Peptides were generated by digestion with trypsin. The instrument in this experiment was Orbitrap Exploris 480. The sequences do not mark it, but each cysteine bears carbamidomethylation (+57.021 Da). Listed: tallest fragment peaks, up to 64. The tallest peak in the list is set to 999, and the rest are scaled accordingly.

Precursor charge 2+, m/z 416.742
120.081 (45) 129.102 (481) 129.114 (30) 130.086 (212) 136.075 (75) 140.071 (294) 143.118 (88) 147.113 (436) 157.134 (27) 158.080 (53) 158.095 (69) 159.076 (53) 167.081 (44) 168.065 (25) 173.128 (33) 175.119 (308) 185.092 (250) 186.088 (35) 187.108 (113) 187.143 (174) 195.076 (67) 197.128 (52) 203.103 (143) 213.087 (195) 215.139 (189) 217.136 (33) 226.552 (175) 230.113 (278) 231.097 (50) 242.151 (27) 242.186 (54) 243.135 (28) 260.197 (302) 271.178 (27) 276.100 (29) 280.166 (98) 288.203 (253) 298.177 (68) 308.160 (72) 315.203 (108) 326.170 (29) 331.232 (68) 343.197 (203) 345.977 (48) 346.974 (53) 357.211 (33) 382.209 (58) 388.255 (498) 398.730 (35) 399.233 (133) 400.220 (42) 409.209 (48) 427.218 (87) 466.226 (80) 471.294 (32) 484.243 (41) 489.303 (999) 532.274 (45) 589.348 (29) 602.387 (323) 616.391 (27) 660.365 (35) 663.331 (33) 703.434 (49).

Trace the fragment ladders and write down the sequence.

The precursor has m/z 416.742 and charge 2+, which gives a neutral mass of 831.469 Da.

Start at 19.018 (water plus a proton) and follow the y series from the C-terminus:
y1 147.113: +128.095 = K
y2 260.197: +113.084 = L/I
y3 331.232: +71.035 = A
y4 388.255: +57.023 = G
y5 489.303: +101.048 = T
y6 602.387: +113.084 = L/I
y7 703.434: +101.047 = T
Remaining mass between the last y ion and MH+: 129.04 = E

The matching sequence is ETITGAIK, which has a calculated mass of 831.470 Da. The steps do not tell L from I, so the letters chosen there are not shown by the ladders.

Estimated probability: 0.99
Fragment assignments: 129.102 (y(1)-18) | 130.086 (y(1)-17) | 147.113 (y(1)) | 159.076 (TG internal) | 187.143 (TI-28 internal) | 197.128 (TI-18 internal) | 203.103 (a(2)) | 213.087 (b(2)-18) | 215.139 (TI internal) | 230.113 (TGA internal) | 231.097 (b(2)) | 242.151 (GAI internal) | 242.186 (y(2)-18) | 260.197 (y(2)) | 326.170 (b(3)-18) | 331.232 (y(3)) | 343.197 (ITGA internal) | 388.255 (y(4)) | 427.218 (b(4)-18) | 471.294 (y(5)-18) | 484.243 (b(5)-18) | 489.303 (y(5)) | 602.387 (y(6)) | 703.434 (y(7))